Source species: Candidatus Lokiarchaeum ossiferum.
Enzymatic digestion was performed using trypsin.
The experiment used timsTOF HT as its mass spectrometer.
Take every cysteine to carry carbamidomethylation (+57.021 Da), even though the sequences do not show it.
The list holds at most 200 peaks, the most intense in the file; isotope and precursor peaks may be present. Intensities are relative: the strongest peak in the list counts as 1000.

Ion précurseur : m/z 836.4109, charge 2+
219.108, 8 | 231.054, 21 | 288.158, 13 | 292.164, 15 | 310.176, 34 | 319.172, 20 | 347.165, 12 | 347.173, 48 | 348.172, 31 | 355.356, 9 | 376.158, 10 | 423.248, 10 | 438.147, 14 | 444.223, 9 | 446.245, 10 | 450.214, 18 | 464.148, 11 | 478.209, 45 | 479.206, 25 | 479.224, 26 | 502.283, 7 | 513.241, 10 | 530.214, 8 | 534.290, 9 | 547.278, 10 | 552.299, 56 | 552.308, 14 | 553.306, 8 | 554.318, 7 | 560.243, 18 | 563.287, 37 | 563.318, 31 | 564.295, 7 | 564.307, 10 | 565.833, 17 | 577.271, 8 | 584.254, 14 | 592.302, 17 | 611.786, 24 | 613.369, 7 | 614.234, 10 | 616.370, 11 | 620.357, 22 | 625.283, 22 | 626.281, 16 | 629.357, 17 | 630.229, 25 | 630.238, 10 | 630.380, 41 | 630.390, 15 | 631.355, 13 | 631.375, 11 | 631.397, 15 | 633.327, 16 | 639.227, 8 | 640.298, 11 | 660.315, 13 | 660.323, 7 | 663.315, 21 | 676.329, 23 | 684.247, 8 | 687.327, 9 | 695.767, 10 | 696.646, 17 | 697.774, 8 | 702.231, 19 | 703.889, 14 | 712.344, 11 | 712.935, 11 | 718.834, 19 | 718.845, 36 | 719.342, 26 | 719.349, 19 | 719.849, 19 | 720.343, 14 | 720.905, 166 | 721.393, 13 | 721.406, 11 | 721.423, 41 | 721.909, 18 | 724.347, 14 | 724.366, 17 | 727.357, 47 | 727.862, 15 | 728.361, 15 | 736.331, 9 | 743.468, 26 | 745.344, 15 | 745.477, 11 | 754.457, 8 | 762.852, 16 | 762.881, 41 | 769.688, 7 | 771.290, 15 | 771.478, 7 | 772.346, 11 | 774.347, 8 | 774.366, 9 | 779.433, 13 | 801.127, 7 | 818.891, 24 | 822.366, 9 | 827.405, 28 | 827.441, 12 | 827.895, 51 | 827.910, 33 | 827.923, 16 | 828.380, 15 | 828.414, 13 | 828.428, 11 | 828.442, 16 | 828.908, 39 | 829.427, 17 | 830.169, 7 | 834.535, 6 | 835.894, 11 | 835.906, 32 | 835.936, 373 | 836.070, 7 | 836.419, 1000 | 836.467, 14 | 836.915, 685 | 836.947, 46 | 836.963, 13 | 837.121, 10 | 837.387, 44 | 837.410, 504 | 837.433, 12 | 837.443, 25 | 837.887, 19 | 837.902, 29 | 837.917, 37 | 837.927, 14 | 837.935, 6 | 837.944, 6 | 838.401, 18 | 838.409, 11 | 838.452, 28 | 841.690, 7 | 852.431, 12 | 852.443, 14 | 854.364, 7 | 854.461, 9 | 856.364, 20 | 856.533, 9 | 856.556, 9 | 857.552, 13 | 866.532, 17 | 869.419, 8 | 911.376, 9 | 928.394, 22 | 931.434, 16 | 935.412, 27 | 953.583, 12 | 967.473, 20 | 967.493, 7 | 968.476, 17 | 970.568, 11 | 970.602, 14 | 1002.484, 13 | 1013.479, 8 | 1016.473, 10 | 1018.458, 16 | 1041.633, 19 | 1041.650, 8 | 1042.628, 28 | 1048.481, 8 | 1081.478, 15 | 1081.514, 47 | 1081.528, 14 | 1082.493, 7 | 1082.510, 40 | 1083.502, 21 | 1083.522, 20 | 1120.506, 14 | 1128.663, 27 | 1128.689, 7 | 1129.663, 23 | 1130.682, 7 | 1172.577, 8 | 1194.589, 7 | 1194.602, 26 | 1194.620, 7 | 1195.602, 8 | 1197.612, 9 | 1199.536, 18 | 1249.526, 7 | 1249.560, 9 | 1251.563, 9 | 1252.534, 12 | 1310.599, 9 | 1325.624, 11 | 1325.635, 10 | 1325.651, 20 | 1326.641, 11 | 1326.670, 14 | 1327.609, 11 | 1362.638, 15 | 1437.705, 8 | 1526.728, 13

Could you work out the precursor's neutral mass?
Taking the proton mass 1.00728 off the m/z and then multiplying by 2 gives 1670.807 Da.

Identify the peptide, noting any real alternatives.
FAQMINDKGDELYK (confident, 99%)

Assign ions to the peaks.
y2 310.18; y4 552.30; y6 724.35; y7 852.44; y8 967.47; y9 1081.51; y10 1194.60; y11 1325.65; y11(2+) 663.32; y12(2+) 727.36; y13(2+) 762.88; b3 347.17; b4 478.21; b10 1120.51; b11 1249.56; b11(2+) 625.28; b12 1362.64; y2-H2O 292.16; y4-H2O 534.29; y12-NH3(2+) 718.85; b6-H2O 687.33; b8-NH3 931.43; a3 319.17; a4 450.21; p-H2O(2+) 827.41; p-NH3(2+) 827.90; y4 13C 553.31; y12-NH3(2+) 13C 719.34; y12-NH3(2+) 13C 719.35; y12-NH3(2+) 13C2 719.85; y12(2+) 13C 727.86; y12(2+) 13C2 728.36; p-H2O(2+) 13C 827.91; p-H2O(2+) 13C2 828.41; y8 13C 968.48; y9 13C 1082.51; y9 13C2 1083.52; y10 13C 1195.60

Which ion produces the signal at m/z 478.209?
m/z 478.209 represents b4, namely the first 4 residues (FAQM), charge 1+.

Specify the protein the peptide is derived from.
Tetratricopeptide repeat protein (NEF87_002794, A0ABY6HSM3), residues 281 to 294.

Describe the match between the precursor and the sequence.
Referenced to the computed m/z of 836.4060, the error is +5.9 ppm.